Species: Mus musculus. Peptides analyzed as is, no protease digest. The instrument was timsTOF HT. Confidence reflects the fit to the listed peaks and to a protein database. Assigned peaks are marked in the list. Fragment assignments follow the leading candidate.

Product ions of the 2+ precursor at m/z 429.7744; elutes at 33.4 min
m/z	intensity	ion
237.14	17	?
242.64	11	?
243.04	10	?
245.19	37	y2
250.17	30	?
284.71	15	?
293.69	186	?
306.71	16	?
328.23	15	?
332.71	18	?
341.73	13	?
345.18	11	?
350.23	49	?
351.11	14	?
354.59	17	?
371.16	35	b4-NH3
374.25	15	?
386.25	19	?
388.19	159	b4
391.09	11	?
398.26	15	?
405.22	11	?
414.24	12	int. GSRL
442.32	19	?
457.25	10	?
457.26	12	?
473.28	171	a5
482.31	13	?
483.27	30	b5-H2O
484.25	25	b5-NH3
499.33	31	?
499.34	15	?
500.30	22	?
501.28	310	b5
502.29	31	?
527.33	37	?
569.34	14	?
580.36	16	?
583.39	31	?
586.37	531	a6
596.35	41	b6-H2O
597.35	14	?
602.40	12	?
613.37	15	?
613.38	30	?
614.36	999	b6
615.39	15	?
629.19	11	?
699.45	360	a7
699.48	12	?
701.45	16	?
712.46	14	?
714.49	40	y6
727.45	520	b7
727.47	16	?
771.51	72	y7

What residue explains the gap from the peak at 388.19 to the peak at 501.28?
Delta = 113.09; match: leucine or isoleucine (L/I) (residue mass 113.08).

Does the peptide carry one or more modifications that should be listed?
Negative.

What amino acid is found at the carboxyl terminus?
Leucine or isoleucine, symbol L/I.

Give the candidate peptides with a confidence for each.
SGSRLLLL, 90%; else SGLRLSLL, 5%

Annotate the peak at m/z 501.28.
m/z 501.28 is assigned as b5, that is, the first 5 residues (SGSRL), charge 1+.